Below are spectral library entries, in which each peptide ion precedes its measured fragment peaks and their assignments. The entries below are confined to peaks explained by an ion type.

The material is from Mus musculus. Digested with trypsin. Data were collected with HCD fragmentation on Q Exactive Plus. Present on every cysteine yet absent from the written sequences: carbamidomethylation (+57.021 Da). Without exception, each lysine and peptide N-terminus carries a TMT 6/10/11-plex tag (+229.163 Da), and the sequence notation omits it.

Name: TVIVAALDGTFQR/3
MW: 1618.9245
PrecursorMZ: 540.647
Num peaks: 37
112.0869 4 immonium R-NH3
115.0865 13 int(AA-CO)
120.0806 30 immonium F
143.0809 4 int(AA)
157.1330 14 int(AL-CO)
158.0918 6 y1-NH3
171.1122 4 int(VA)
175.1183 39 y1
185.1279 7 int(AL)
201.1220 4 int(LD-CO)
229.1176 5 int(LD)
230.1693 39 tag ion
274.1023 5 int(DGT)
276.1334 7 int(FQ)
286.1500 12 y2-NH3
303.1762 8 y2
303.2215 4 a1
331.2166 19 b1
402.2898 9 a2
412.2743 4 b2-H2O
430.2847 58 b2
433.2183 5 y3-NH3
450.2443 12 y3
515.3740 9 a3
543.3684 100 b3
551.2914 5 y4
590.3018 7 y5-H2O
608.3129 58 y5
614.4421 5 a4
642.4363 77 b4
705.3274 7 y6-H2O
713.4728 51 b5
723.3388 43 y6
784.5095 23 b6
836.4219 12 y7
907.4559 6 y8
978.4946 4 y9
Confidence: confident, 99%

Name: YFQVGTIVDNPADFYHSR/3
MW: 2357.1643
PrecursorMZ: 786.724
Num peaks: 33
101.0711 9 immonium Q
110.0713 27 immonium H
120.0807 17 immonium F
136.0753 20 immonium Y
141.1018 11 int(PA-CO)
169.0966 10 int(PA)
175.1183 19 y1
230.1694 76 tag ion
262.1501 17 y2
284.1230 23 int(PAD)
365.2374 8 a1
382.1823 11 y3-NH3
393.2319 30 b1
399.2083 16 y3
448.1999 8 y7 2+
496.7316 12 y8 2+
540.3001 33 b2
562.2716 17 y4
640.3638 10 a3
668.3581 100 b3
709.3389 52 y5
767.4262 35 b4
824.3635 25 y6
824.4454 33 b5
895.4020 14 y7
897.4973 16 a6
907.4828 42 b6-H2O
925.4939 54 b6
992.4548 44 y8
1038.5759 10 b7
1106.4961 15 y9
1221.5225 15 y10
1222.5282 15 y10 isotope
Confidence: confident, 99%

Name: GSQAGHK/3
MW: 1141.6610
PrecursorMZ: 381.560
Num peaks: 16
110.0713 52 immonium H
230.1695 100 tag ion
257.1698 20 y2 2+
285.6809 4 y3 2+
287.1911 3 b1
356.2110 2 b2-H2O
374.2219 11 b2
376.2747 54 y1
474.2871 7 a3
502.2804 19 b3
513.3331 11 y2
545.3229 6 a4
570.3552 10 y3
573.3157 11 b4
630.3387 20 b5
641.3908 3 y4
Confidence: confident, 99%

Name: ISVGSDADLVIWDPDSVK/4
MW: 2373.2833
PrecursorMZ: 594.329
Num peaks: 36
159.0911 26 immonium W
185.0915 9 int(DP-CO)
185.1642 15 int(LV-CO)
187.0707 6 int(DA)
201.1227 7 int(DL-CO)
213.0863 20 int(DP)
213.1590 10 int(LV)
229.1175 7 int(DL)
230.1694 38 tag ion
272.1745 7 int(IW-CO)
300.1178 9 int(PDS)
300.1693 6 int(IW)
302.0967 6 int(DAD)
302.1125 8 int(WD)
315.2582 7 a1
328.1843 5 int(DLV)
343.2531 14 b1
376.2744 100 y1
378.7248 6 y5-H2O 2+
387.7297 14 y5 2+
415.1981 7 int(IWD)
430.2847 21 b2
475.3424 19 y2
529.3530 21 b3
562.3746 31 y3
586.3742 15 b4
659.3917 4 y4-H2O
673.4059 8 b5
677.4000 13 y4
756.4393 7 y5-H2O
774.4527 28 y5
788.4310 28 b6
889.4784 8 y6
974.4949 51 b8
1087.5797 9 b9
1186.6499 5 b10
Confidence: confident, 99%